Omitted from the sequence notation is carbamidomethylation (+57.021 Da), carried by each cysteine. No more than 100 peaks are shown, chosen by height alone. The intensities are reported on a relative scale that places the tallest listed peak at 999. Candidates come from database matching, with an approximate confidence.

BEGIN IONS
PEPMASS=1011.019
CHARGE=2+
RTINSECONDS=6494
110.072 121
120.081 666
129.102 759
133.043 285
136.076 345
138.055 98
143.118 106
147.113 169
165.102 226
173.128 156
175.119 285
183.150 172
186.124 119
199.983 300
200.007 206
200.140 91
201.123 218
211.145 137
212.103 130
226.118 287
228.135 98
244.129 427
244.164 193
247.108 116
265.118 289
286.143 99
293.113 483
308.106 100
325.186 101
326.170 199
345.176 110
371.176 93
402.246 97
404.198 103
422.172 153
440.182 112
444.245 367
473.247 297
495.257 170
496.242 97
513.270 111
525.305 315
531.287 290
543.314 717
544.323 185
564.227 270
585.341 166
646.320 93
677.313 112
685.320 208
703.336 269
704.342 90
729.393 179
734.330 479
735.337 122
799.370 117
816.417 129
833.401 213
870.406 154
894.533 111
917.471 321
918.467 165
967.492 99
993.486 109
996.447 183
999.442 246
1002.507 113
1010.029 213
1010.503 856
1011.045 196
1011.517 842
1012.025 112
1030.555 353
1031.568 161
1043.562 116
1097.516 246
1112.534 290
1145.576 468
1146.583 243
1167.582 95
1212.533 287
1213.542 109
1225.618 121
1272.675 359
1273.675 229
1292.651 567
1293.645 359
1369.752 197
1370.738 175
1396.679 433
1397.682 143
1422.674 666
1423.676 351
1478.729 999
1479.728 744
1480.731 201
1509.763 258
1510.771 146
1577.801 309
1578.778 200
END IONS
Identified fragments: 175.119 y1, 402.246 y4, 531.287 y5, 646.320 y6, 703.336 y7, 816.417 y8, 917.471 y9, 1030.555 y10, 1145.576 y11, 1292.651 y12, 1478.729 y13, 1577.801 y14, 201.123 b2, 444.245 b4, 543.314 b5, 729.393 b6, 685.320 y7-H2O, 525.305 b5-H2O, 173.128 a2, 1002.507 precursor-NH3^2, 228.135 int(AVG), 345.176 int(TDK), 120.081 imm. F, 704.342 y7 iso1, 918.467 y9 iso1, 1031.568 y10 iso1, 1146.583 y11 iso1, 1293.645 y12 iso1, 1479.728 y13 iso1, 1480.731 y13 iso2
Best candidate: VTDKVWFDITIGDEAVGR (almost certain)
Modifications: none
Formula: C91H141N23O29
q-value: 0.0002
Species: Tenebrio molitor
Measured neutral mass: 2020.023 Da
Order not shown by the fragments: V1-T2, D3-K4, A15-G17

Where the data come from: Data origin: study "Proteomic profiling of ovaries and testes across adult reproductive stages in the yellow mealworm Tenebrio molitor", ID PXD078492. Sample from Tenebrio molitor. The study profiles the proteomes of adult yellow mealworm gonads to follow reproductive ageing. Ovaries and testes were taken from one eclosion cohort at 1, 20 and 50 days after eclosion: newly emerged adults, peak oviposition and post-peak. Protease used: trypsin. Instrument: Q Exactive HF (fragmentation by HCD).